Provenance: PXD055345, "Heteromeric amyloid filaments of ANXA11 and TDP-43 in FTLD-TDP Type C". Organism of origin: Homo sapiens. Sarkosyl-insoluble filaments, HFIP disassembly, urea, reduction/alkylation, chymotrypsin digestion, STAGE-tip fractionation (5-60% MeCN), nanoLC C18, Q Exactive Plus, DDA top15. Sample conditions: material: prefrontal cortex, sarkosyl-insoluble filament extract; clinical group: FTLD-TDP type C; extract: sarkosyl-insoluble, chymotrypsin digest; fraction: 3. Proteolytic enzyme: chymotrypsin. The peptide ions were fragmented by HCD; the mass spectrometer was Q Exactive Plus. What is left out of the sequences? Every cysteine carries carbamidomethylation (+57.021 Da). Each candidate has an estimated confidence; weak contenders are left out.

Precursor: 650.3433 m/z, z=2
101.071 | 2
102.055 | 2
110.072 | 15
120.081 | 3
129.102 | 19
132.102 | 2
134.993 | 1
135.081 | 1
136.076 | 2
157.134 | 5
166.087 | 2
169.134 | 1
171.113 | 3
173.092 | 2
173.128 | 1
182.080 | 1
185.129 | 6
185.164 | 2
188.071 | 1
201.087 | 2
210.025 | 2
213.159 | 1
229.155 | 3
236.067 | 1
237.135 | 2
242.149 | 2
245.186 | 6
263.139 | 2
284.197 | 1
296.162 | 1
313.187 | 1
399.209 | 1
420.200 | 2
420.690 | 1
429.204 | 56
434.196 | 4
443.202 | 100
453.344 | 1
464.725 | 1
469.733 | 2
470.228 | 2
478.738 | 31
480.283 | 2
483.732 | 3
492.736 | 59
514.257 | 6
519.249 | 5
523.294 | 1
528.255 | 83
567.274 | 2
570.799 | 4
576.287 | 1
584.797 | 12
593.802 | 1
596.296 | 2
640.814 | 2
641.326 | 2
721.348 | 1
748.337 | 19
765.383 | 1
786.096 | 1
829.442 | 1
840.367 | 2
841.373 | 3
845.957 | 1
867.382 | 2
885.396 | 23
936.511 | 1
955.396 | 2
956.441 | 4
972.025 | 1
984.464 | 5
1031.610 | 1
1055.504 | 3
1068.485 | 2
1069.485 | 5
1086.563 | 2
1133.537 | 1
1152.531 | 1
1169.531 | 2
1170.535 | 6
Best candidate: AGNRFSDHVALL (0.99)
Mods: none | Theoretical neutral mass: 1298.6731 Da | Precursor error: -0.8 ppm | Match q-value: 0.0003 | Neutral mass: 1298.672 Da | Residues whose order the peaks leave open: A1-R4, F5-D7
Peak labels: 443.202 b8++, 528.255 b10++, 492.736 b9++, 885.396 b8, 748.337 b7, 110.072 imm. H, 584.797 b11++, 185.129 int. AL, 245.186 y2, 157.134 int. AL-CO, 519.249 b10-H2O++, 984.464 b9, 434.196 b8-H2O++, 120.081 imm. F, 171.113 int. VA, 483.732 b9-H2O++, 1055.504 b10, 237.135 int. HV, 867.382 b8-H2O, 101.071 a2, 132.102 y1, 284.197 int. VAL, 576.287 b11-NH3++, 399.209 b4